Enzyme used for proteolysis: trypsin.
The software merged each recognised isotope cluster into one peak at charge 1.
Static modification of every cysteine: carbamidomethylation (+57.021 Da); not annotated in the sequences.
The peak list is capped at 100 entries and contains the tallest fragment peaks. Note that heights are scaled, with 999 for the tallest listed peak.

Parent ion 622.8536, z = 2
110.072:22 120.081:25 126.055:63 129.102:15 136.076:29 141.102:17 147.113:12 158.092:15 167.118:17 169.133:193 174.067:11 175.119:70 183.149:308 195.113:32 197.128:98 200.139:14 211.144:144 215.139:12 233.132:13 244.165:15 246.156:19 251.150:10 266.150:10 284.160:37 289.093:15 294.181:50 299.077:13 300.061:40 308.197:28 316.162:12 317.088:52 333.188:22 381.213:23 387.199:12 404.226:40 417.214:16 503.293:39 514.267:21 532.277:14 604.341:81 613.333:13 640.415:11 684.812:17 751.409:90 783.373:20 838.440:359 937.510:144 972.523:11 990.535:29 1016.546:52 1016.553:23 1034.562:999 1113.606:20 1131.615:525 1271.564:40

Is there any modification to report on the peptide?
No, none to report.

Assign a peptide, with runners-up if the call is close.
LPPVSFTVAGTR (0.99)

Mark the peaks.
175.119 [y1] | 333.188 [y3] | 404.226 [y4] | 503.293 [y5] | 604.341 [y6] | 751.409 [y7] | 838.440 [y8] | 937.510 [y9] | 1034.562 [y10] | 1131.615 [y11] | 211.144 [b2] | 308.197 [b3] | 158.092 [y1-NH3] | 316.162 [y3-NH3] | 387.199 [y4-NH3] | 1016.553 [y10-H2O] | 1113.606 [y11-H2O] | 183.149 [a2] | 167.118 [int PP-CO] | 169.133 [int PV-CO] | 195.113 [int PP] | 197.128 [int PV] | 266.150 [int PVS-H2O] | 284.160 [int PVS] | 294.181 [int PPV] | 381.213 [int PPVS] | 532.277 [int PVSFT] | 120.081 [imm(F)]

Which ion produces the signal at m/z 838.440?
m/z 838.440 is y8: the last 8 residues (SFTVAGTR), charge 1+.

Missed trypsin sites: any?
Missed sites: 0.

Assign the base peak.
The peak at m/z 1034.562 belongs to y10, i.e. the last 10 residues (PVSFTVAGTR), charge 1+.

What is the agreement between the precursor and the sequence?
Expected m/z 622.8535; deviation +0.1 ppm.